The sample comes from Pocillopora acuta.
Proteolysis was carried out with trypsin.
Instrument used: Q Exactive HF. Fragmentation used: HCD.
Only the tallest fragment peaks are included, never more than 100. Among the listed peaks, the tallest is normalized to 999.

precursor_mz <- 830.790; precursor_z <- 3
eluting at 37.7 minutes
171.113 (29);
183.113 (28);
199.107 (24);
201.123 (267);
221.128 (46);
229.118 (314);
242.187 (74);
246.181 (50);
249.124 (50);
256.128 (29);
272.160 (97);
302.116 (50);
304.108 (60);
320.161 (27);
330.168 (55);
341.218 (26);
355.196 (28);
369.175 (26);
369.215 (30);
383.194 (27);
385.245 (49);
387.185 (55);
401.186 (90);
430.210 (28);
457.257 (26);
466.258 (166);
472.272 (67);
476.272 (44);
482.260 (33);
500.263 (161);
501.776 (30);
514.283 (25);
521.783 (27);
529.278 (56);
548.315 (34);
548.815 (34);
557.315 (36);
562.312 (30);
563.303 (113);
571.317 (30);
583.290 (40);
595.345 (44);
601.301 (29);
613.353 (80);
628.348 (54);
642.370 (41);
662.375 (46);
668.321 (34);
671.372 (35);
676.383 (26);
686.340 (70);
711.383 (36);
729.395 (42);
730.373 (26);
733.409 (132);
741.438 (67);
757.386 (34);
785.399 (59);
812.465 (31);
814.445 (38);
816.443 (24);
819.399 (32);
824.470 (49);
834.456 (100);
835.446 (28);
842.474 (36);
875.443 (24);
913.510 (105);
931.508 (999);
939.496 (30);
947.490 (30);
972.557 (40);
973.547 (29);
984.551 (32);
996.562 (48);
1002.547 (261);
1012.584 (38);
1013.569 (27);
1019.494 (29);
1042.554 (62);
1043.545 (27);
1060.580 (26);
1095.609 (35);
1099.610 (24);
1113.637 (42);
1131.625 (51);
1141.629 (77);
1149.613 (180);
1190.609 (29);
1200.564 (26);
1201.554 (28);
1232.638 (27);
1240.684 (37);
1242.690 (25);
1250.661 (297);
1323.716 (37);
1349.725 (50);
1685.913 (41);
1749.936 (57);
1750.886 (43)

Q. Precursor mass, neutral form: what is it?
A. The expression (m/z − 1.00728) × 3 evaluates to 2489.348 Da.

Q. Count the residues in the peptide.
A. Residues: 24.

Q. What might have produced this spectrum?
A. VETGILKPGM(ox)VVTFAPTGLSTEVK (confidence 0.98)

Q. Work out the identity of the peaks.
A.
171.113	internal GI
199.107	internal PT
201.123	a2
221.128	internal TF-CO
229.118	b2
242.187	internal LK
246.181	y2
249.124	internal TF
256.128	internal PTG
272.160	internal TGI
302.116	internal PGM(ox)
320.161	internal TFA
330.168	b3
369.175	b4-H2O
369.215	internal PTGL
385.245	internal TGIL
387.185	b4
401.186	internal PGM(ox)V
430.210	internal KPGM(ox)
457.257	y9-H2O++
466.258	y9++
476.272	y4
482.260	b5-H2O
500.263	b5
501.776	y10++
521.783	b10++
562.312	b11-H2O++
563.303	y5
571.317	b11++
595.345	b6-H2O
601.301	internal PGM(ox)VVT
613.353	b6
662.375	b13-H2O++
671.372	b13++
676.383	y6
733.409	y7
741.438	b7
816.443	y8-H2O
834.456	y8
875.443	y17++
913.510	y9-H2O
931.508	y9
939.496	y18++
1002.547	y10
1042.554	b10
1113.637	a11
1131.625	y22++
1141.629	b11
1149.613	y11
1232.638	y12-H2O
1240.684	b12
1250.661	y12
1323.716	b13-H2O
1349.725	y13
1685.913	y17-CH4SO

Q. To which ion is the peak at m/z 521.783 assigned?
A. The ion observed at m/z 521.783 is b10++. It represents the first 10 residues (VETGILKPGM), charge 2+.

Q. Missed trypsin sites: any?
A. No site was missed.

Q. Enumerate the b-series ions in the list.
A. b2, b3, b4, b5, b6, b7, b10, b11, b12 and b13.